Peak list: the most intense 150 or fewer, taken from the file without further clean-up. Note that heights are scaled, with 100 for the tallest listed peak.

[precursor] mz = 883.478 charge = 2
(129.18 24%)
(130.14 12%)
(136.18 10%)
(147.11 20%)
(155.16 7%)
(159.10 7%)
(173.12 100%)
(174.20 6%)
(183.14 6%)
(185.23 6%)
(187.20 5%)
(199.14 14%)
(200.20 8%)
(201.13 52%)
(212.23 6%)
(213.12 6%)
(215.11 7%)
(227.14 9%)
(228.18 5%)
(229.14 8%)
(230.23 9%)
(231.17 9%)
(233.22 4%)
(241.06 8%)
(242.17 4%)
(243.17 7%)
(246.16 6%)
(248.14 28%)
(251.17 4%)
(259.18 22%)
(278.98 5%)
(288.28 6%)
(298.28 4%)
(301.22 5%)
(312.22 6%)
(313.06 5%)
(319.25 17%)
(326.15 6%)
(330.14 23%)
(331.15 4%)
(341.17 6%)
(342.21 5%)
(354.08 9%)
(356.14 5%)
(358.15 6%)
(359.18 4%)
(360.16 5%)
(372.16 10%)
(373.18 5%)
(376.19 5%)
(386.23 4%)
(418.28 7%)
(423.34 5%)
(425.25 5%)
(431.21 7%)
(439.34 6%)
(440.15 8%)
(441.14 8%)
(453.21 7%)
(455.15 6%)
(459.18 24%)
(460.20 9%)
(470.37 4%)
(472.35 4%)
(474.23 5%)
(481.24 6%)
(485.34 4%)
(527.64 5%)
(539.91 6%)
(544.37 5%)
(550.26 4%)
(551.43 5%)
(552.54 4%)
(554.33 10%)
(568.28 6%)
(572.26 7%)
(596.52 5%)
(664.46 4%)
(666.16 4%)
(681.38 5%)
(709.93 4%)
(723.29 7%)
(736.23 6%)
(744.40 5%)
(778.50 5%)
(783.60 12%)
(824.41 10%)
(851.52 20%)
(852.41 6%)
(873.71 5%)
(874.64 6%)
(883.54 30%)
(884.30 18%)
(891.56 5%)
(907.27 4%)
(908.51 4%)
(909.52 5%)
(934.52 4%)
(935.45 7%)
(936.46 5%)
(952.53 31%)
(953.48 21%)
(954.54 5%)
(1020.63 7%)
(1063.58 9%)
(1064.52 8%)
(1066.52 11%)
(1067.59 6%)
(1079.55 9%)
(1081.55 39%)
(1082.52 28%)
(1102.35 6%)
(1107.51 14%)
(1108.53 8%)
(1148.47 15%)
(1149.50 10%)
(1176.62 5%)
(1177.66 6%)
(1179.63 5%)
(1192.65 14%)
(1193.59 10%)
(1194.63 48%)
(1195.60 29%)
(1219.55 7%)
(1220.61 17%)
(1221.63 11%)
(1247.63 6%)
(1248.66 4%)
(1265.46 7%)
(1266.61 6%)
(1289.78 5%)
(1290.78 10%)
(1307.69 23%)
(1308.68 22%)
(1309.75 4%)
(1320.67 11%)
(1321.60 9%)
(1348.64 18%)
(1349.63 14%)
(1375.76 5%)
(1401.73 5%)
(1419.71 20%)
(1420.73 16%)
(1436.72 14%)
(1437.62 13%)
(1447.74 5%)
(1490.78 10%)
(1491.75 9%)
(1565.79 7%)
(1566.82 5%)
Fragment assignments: no assignments
Interpretation: no peptide assigned

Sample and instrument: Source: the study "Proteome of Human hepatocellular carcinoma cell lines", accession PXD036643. Species of origin: Homo sapiens. Proteomic profiling of nine commonly used hepatocellular carcinoma cell lines, with each cell line's digest fractionated by high-pH reversed-phase chromatography into six fractions and analysed by data-dependent LC-MS/MS. The aim is a proteome overview of the cell lines and a spectral library for DIA quantification. The runs here are the six fractions of one replicate of the HCCLM3 cell line. Experimental condition: run type: fraction series; strain: HCCLM3; material: cultured cells; health: hepatocellular carcinoma; medium: DMEM with 10% fetal bovine serum; extract: whole-cell lysate tryptic peptides, high-pH reversed-phase fractionated; fraction: 5. The proteins were cleaved with trypsin. Instrument and fragmentation method: Q Exactive HF, HCD. The fragment scans are low resolution (about ±0.5 m/z).